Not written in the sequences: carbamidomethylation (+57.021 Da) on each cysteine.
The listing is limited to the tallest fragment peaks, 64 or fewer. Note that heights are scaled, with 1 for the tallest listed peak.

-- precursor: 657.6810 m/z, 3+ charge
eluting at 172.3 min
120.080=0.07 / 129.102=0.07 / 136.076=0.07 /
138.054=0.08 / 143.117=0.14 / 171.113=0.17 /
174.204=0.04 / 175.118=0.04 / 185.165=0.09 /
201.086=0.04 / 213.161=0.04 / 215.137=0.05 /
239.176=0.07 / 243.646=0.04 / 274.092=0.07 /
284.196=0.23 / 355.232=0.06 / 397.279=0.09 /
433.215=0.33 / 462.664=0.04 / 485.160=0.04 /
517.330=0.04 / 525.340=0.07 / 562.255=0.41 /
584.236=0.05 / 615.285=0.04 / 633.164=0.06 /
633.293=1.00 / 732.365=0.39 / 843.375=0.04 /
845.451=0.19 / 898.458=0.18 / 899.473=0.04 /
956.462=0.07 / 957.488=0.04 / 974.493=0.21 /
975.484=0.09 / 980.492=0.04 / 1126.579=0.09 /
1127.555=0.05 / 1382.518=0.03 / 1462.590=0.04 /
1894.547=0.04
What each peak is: 175.118: y1, 433.215: y4, 562.255: y5, 633.293: y6, 732.365: y7, 845.451: y8, 974.493: y9, 171.113: b2, 284.196: b3, 397.279: b4, 525.340: b5, 898.458: b9, 1126.579: b11, 615.285: y6-H2O, 956.462: y9-H2O, 980.492: b10-NH3, 143.117: a2, 185.165: int. VI-CO, 201.086: int. AE, 213.161: int. VI, 355.232: int. ILQ
Best candidate: AVILQGSNDVELVAEGNSR
P(correct): 99%
Mods: none; Chemical formula: C82H139N25O31; Theoretical neutral mass: 1970.0069 Da; Taxon: Homo sapiens; Measured neutral mass: 1970.021 Da

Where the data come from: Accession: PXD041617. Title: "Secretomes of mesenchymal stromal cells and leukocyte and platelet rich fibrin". The analysed material came from Homo sapiens. Sample conditions: material: L-PRF conditioned medium; extract: conditioned medium, 3 kDa ultrafiltration. Proteolysis: trypsin. Note that the data were acquired on LTQ Orbitrap Elite with HCD fragmentation.